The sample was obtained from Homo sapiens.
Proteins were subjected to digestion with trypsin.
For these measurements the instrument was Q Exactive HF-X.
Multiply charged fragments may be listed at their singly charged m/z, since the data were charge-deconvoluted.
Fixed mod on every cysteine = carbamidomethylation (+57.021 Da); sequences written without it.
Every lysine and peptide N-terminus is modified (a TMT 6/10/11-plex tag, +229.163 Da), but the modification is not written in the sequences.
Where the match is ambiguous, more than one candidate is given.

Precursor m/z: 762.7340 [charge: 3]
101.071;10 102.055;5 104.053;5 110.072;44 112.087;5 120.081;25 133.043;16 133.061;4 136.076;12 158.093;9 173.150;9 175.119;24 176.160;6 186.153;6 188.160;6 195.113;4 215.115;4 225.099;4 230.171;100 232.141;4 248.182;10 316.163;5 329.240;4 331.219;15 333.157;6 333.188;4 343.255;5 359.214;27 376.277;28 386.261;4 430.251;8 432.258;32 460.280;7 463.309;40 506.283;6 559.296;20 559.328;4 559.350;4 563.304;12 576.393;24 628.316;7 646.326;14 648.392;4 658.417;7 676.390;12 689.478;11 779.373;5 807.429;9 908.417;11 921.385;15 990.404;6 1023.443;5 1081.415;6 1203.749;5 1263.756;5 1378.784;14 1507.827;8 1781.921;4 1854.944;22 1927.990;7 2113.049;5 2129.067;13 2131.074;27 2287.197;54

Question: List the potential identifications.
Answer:
* EFGIMVKDEMTDVTGR	99%

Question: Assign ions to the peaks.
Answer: y1 at 175.12; y2 at 232.14; y3 at 333.19; y4 at 432.26; y7 at 779.37; y8 at 908.42; y9 at 1023.44; y15 at 1927.99; b1 at 359.21; b2 at 506.28; b3 at 563.30; b4 at 676.39; b5 at 807.43; b7 at 1263.76; b8 at 1378.78; b9 at 1507.83; b12 at 1854.94; y1-NH3 at 158.09; y2-NH3 at 215.12; y3-NH3 at 316.16; a1 at 331.22; a4 at 648.39; immonium E at 102.06; immonium M at 104.05; immonium R-NH3 at 112.09; immonium F at 120.08; whole tag at 230.17

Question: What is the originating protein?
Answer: Protein argonaute-2 (AGO2, Q9UKV8), residues 396 to 411.

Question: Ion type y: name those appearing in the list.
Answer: y1, y2, y3, y4, y7, y8, y9 and y15.